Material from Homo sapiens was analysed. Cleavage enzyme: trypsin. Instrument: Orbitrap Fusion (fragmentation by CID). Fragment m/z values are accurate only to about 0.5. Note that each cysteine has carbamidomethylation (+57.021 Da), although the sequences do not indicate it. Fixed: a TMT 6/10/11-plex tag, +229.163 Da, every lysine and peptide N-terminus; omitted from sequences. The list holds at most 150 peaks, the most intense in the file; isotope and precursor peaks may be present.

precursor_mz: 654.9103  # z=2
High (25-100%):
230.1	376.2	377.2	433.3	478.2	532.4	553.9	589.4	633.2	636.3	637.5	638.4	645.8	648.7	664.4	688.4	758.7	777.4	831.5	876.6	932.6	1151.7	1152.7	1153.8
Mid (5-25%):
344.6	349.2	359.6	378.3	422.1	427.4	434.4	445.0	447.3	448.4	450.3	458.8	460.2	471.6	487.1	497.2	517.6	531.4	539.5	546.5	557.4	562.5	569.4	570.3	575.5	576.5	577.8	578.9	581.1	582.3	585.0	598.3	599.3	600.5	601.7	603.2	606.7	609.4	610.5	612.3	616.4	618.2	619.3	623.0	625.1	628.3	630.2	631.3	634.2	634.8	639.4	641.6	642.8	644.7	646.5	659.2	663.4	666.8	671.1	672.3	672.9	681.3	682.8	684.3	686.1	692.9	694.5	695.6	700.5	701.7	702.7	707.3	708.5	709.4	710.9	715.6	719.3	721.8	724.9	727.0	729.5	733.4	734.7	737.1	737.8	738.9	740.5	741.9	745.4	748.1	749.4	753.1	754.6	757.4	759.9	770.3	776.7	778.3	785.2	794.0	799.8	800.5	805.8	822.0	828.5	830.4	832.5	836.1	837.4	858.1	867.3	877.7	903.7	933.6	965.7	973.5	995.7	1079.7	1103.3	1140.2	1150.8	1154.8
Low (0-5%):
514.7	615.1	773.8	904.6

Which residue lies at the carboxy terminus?
Lysine, symbol K.

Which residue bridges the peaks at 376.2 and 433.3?
gap=57.1; residue=glycine (G); residue mass=57.0

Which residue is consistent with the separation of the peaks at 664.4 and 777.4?
The separation is 113.0, consistent with leucine or isoleucine (L/I) at residue mass 113.1.

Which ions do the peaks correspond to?
376.2: y1 +K, 433.3: y2 +G, 532.4: y3 +V, 831.5: y5 +WL, 932.6: y6 +T, 377.2: b1 +F, 478.2: b2 +T, 664.4: b3 +W, 777.4: b4 +L, 876.6: b5 +V, 460.2: b2-H2O, 349.2: a1, 450.3: a2, 636.3: a3, 645.8: p-H2O 2+, 378.3: b1 iso1, 434.4: y2 iso1, 778.3: b4 iso1, 832.5: y5 iso1, 877.7: b5 iso1

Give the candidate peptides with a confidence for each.
#1 FTWLVGK (confidence 0.99)

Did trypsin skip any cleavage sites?
No, none.

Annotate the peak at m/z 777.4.
m/z 777.4 represents b4, namely the first 4 residues (FTWL), charge 1+.

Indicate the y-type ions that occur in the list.
y1, y2, y3, y5 and y6.

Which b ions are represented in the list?
b1, b2, b3, b4 and b5.